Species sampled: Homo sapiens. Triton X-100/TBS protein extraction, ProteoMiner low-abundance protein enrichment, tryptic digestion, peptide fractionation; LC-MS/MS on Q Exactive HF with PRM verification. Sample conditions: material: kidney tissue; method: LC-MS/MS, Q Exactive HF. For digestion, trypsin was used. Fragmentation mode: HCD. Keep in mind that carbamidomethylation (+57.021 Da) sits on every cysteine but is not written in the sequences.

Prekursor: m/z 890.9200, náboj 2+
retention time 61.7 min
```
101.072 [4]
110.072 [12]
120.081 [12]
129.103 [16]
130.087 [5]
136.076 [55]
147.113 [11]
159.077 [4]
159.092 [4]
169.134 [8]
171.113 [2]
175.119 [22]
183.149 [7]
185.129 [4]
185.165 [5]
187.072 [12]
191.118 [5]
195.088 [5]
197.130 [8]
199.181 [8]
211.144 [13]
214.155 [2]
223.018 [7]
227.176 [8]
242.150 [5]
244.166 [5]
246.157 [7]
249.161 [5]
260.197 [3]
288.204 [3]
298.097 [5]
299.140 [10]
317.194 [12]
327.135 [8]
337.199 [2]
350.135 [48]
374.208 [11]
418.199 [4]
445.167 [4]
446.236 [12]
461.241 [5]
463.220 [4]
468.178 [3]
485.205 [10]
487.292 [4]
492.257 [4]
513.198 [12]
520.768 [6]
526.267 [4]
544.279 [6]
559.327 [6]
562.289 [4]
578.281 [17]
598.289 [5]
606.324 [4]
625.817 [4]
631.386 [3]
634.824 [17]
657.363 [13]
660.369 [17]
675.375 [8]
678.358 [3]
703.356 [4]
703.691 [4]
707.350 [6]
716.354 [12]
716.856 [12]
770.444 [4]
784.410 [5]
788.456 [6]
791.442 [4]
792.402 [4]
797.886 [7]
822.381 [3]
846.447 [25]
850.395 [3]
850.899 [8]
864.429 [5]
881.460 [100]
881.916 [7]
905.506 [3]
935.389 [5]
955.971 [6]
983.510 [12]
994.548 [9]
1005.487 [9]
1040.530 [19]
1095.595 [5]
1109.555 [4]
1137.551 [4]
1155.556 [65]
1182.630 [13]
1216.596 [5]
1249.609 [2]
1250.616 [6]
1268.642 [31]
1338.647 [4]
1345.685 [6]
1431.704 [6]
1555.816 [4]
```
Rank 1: GEYYLN(deam)GHWTIEAAR [firm, 99%]
PTMs: deamidation on N6; Theoretical neutral mass: 1779.8216 Da; Backbone bonds with an ion: 12 of 14; Protein match: Papilin (PAPLN, O95428); Residues the ladder does not order: G1-E2, T10-I11
Peak assignments: 110.072 is immonium H; 136.076 is immonium Y; 159.077 is a2; 159.092 is immonium W; 175.119 is y1; 187.072 is b2; 195.088 is int. GH; 246.157 is y2; 299.140 is int. YY-CO; 317.194 is y3; 327.135 is int. YY; 350.135 is b3; 446.236 is y4; 485.205 is a4; 492.257 is y8²⁺; 513.198 is b4; 520.768 is y9²⁺; 578.281 is y10²⁺; 625.817 is y11-H2O²⁺; 634.824 is y11²⁺; 660.369 is y6; 707.350 is y12-H2O²⁺; 716.354 is y12²⁺; 716.856 is y12²⁺ isotope; 797.886 is y13²⁺; 846.447 is y7; 881.916 is p-H2O²⁺; 935.389 is b8; 983.510 is y8; 1040.530 is y9; 1137.551 is y10-H2O; 1155.556 is y10; 1268.642 is y11; 1431.704 is y12